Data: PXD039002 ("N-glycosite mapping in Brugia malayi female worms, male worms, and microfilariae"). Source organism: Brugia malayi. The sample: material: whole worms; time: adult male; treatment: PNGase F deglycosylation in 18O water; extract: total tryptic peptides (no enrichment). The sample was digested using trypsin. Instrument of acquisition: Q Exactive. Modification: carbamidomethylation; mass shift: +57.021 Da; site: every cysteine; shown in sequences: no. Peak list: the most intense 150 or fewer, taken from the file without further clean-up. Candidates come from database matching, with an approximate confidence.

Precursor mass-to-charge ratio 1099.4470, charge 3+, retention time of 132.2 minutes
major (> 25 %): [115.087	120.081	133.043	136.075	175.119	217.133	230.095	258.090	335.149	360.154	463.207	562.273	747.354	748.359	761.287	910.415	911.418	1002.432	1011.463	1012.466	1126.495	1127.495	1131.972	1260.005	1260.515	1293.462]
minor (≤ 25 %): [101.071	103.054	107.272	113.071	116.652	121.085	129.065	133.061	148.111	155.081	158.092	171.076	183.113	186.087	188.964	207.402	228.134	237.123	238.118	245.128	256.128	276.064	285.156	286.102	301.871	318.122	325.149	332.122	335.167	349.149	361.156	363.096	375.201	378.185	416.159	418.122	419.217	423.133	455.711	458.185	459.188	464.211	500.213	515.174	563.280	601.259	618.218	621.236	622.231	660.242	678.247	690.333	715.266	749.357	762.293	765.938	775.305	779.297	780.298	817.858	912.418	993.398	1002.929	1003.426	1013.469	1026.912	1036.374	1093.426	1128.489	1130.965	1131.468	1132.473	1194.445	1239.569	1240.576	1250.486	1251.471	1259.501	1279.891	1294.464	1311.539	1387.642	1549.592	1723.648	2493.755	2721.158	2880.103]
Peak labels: 747.35 y(6); 360.15 PFD internal; 463.21 y(3); 1011.46 y(8); 910.42 y(7); 1126.50 y(9); 120.08 Imm-F; 258.09 PC internal; 335.15 y(2); 562.27 y(4); 1131.97 y(19) 2+ 2nd isotope; 1260.52 y(21) 2+ 2nd isotope; 230.10 PC-CO internal; 1002.43 y(17) 2+; 217.13 PF-CO internal; 748.36 y(6) isotope; 1127.50 y(9) isotope; 133.04 Imm-C(cam); 1012.47 y(8) isotope; 175.12 y(1); 761.29 b(7)-H2O; 911.42 y(7) isotope; 136.08 Imm-Y; 1293.46 b(11); 1260.01 y(21) 2+ isotope; 1239.57 y(10); 1130.97 y(19) 2+; 1294.46 b(11) isotope; 458.19 PGTSD internal; 1003.43 y(17) 2+ 2nd isotope; 779.30 b(7); 245.13 PF internal; 1002.93 y(17) 2+ isotope; 912.42 y(7) 2nd isotope; 1128.49 y(9) 2nd isotope; 155.08 PG internal; 1013.47 y(8) 2nd isotope; 186.09 GQ internal; 318.12 y(2)-NH3; 1131.47 y(19) 2+ isotope; 228.13 a(3); 101.07 Imm-Q; 749.36 y(6) 2nd isotope; 660.24 b(6)-H2O; 1259.50 y(21) 2+; 515.17 PCPC internal; 276.06 DC internal; 1240.58 y(10) isotope; 690.33 y(5); 1132.47 y(19) 2+ 3rd isotope; 238.12 b(3)-H2O; 500.21 b(5)-H2O; 256.13 b(3); 762.29 b(7)-H2O isotope; 618.22 PGTSDC internal; 1036.37 b(9); 349.15 YGQ internal; 423.13 FDC internal; 780.30 b(7) isotope; 416.16 CPGT internal; 285.16 GQV internal; 361.16 PFD internal isotope; 563.28 y(4) isotope; 1093.43 precursor-H2O 3+; 363.10 SDC internal; 464.21 y(3) isotope; 158.09 y(1)-NH3; 678.25 b(6); 418.12 CPC internal; 459.19 PGTSD internal isotope; 455.71 y(7) 2+; 121.09 Imm-F isotope
Best hit: GTPFDCTPCPCPGTSDCFLDTYGQVQCR (prob. 0.99)
Elemental formula: C136H202N38O48S5
Precursor error: +1.7 ppm
Backbone bonds with an ion: 15 of 27
Precursor neutral mass: 3295.319 Da
Residues the ladder does not order: G1-P3, F4-C6, P8-C9, P10-C11, P12-F18